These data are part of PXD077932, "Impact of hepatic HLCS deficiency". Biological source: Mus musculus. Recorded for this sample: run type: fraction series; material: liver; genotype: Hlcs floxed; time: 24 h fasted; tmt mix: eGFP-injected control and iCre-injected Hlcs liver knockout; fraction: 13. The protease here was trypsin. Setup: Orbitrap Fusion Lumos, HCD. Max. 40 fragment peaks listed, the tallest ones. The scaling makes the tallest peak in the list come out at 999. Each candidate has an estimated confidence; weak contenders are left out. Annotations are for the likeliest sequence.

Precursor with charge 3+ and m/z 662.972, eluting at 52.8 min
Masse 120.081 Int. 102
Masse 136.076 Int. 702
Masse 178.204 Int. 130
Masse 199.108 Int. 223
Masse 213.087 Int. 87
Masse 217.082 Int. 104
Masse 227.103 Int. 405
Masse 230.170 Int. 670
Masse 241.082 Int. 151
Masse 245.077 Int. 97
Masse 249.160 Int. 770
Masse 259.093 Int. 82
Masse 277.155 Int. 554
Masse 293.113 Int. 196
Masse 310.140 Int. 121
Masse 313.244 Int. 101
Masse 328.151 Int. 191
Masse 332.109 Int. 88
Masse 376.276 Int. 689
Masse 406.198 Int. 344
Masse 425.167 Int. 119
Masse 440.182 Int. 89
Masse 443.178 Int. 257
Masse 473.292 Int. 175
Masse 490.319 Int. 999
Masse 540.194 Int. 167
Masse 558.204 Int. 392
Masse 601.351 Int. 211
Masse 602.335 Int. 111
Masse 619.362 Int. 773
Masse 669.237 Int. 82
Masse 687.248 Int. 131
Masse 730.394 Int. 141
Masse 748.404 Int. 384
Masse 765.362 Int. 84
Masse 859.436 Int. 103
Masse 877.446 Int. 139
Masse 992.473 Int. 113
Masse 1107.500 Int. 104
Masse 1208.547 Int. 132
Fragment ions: 376.28 is y1 +K[TMT6plex], 490.32 is y2 +N, 619.36 is y3 +E, 748.40 is y4 +E, 877.45 is y5 +E, 992.47 is y6 +D, 1107.50 is y7 +D, 1208.55 is y8 +T, 277.16 is b2 +IY, 406.20 is b3 +E, 473.29 is y2-NH3, 601.35 is y3-H2O, 602.34 is y3-NH3, 730.39 is y4-H2O, 859.44 is y5-H2O, 249.16 is a2, 199.11 is int(PE-CO), 217.08 is int(TD), 227.10 is int(PE), 241.08 is int(EE-H2O), 245.08 is int(DE), 259.09 is int(EE), 293.11 is int(YE), 310.14 is int(PET-H2O), 328.15 is int(PET), 332.11 is int(TDD), 440.18 is int(YEF), 443.18 is int(PETD), 558.20 is int(PETDD), 687.25 is int(PETDDE), 120.08 is immonium F, 136.08 is immonium Y, 230.17 is cleaved tag
Candidates, best first:
* IYEFPETDDEEENK[TMT6plex] [99%]
Mods: a TMT 6/10/11-plex tag on K14; Formula: C84[13C]4H128N17[15N]O34; Monoisotopic mass: 1985.8945 Da; Matched intensity: 93%; Bond coverage: 10 of 13; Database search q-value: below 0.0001; Protein match: Septin-7 (Septin7, O55131); Species: Mus musculus; Observed mass: 1985.894 Da